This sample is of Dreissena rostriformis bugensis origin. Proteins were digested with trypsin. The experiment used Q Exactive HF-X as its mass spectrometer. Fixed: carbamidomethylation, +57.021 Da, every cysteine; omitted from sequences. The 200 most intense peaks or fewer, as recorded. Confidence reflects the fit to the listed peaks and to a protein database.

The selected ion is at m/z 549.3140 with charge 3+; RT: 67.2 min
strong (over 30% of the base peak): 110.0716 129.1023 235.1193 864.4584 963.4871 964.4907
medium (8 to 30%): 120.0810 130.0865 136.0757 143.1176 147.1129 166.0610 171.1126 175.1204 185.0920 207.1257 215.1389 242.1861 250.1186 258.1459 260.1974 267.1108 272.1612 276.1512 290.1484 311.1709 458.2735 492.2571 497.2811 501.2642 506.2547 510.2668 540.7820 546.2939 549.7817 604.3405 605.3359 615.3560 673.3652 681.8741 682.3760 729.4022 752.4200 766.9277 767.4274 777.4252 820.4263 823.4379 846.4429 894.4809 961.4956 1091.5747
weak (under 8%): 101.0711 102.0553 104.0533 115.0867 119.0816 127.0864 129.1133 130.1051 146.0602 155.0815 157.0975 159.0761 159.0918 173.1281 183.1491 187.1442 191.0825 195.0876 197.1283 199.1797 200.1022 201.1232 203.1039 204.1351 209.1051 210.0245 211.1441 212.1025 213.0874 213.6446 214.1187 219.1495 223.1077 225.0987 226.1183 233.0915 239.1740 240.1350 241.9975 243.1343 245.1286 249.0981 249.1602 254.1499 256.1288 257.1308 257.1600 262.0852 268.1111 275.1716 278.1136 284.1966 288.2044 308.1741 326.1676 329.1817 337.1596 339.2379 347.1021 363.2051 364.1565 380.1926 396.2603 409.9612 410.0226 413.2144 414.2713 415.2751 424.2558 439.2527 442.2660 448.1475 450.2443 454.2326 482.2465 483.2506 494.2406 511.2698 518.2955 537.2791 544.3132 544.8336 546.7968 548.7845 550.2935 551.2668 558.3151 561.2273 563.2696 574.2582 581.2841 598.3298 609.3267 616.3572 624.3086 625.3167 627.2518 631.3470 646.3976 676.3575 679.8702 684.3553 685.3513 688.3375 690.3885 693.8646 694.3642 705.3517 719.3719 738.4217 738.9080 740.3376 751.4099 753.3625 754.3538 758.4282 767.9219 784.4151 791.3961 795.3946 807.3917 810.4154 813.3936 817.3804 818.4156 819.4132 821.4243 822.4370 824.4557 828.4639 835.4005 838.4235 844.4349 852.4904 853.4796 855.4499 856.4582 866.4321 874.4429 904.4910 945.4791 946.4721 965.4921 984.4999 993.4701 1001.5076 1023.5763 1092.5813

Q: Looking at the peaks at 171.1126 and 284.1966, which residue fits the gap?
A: A difference of 113.0840 is observed; it matches leucine or isoleucine (L/I), residue mass 113.0841.

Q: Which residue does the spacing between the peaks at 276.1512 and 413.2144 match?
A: Delta = 137.0632; match: histidine (H) (residue mass 137.0589).

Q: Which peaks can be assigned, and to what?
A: immonium E at 102.0553, immonium H at 110.0716, y1-H2O at 129.1023, y1-NH3 at 130.0865, y1-H2O M+1 at 130.1051, a2 at 143.1176, y1 at 147.1129, b2 at 171.1126, int. GLT-H2O at 254.1499, y2-H2O at 258.1459, int. GLT at 272.1612, y2 at 276.1512, b3 at 284.1966, int. GLTG at 329.1817, int. LKP at 339.2379, int. GLKP at 396.2603, y3 at 413.2144, a5 at 414.2713, a5 M+1 at 415.2751, b5-H2O at 424.2558, b5 at 442.2660, y8++ at 482.2465, y4-H2O at 492.2571, y4 at 510.2668, y4 M+1 at 511.2698, y9++ at 546.2939, y9++ M+1 at 546.7968, y5 at 624.3086, y5 M+1 at 625.3167, y11++ at 631.3470, y12-NH3++ at 673.3652, y12++ at 681.8741, y12++ M+1 at 682.3760, int. PLENPH at 688.3375, y13-H2O++ at 729.4022, y13++ at 738.4217, y14++ at 766.9277, y14++ M+1 at 767.4274, y7 at 866.4321, y8-H2O at 945.4791, y8-NH3 at 946.4721, y8 at 963.4871, y8 M+1 at 964.4907, y8 M+2 at 965.4921, y9 at 1091.5747, y9 M+1 at 1092.5813

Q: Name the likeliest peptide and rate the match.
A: LGLTGLKPLENPHEK
Chance of being right: 0.99

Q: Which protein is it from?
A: NADH dehydrogenase [ubiquinone] 1 alpha subcomplex subunit 5 (DPMN_179215, A0A9D4EGQ4, Dreissena polymorpha), residues 9 to 23.

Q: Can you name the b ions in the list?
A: b2, b3 and b5.

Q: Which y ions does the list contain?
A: y1, y2, y3, y4, y5, y7, y8, y9, y11, y12, y13 and y14.

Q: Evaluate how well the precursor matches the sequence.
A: The calculated m/z is 549.3139, so the error is +0.2 ppm.